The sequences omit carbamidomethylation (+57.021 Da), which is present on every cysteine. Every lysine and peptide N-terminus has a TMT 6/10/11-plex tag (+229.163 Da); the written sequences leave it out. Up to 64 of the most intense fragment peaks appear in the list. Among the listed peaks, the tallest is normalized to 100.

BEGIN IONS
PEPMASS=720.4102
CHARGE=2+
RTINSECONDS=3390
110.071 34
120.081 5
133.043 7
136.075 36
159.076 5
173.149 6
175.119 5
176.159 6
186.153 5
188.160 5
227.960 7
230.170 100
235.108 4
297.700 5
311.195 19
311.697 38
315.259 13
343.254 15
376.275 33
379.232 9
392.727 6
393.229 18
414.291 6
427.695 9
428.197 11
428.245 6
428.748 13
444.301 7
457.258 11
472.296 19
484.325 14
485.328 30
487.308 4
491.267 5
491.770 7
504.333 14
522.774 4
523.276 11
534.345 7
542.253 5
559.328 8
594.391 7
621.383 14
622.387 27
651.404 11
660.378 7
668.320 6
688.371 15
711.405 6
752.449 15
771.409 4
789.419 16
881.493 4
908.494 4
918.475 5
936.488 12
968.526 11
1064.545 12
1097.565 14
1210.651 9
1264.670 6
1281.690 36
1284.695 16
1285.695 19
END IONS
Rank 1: LESETFQK (secure, 99%)
PTMs: only the fixed ones | Precursor mass error: -1.0 ppm | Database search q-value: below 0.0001 | From protein: Eukaryotic translation initiation factor 4G1, isoform B (eIF4G1, A8DZ29) | Protein positions: 1823-1830 | Protein's organism: Drosophila melanogaster
What each peak is:
- whole tag, 230.170
- y(1), 376.275
- b(2), 472.296
- b(5), 789.419
- b(1), 343.254
- y(4), 752.449
- b(4), 688.371
- y(2), 504.333
- y(7), 1097.565
- a(1), 315.259
- b(6), 936.488
- b(7), 1064.545
- y(6), 968.526
- y(3), 651.404
- b(3), 559.328
- a(4), 660.378
- a(2), 444.301
- precursor-H2O^2, 711.405
- b(6)-H2O, 918.475
- Imm-F, 120.081
- b(5)-H2O, 771.409
- y(2)-NH3, 487.308
- y(5), 881.493
- a(6), 908.494

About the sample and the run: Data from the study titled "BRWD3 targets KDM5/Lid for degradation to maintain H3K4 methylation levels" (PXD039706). The biological material was derived from Drosophila melanogaster. The sample: material: embryos; time: 18-24 h after egg laying; extract: anti-HA immunoprecipitation; mixed conditions: BRWD3-HA IP and Oregon-R control IP, 3 replicates each. The protease used was trypsin. Data were collected with HCD fragmentation on Orbitrap Fusion.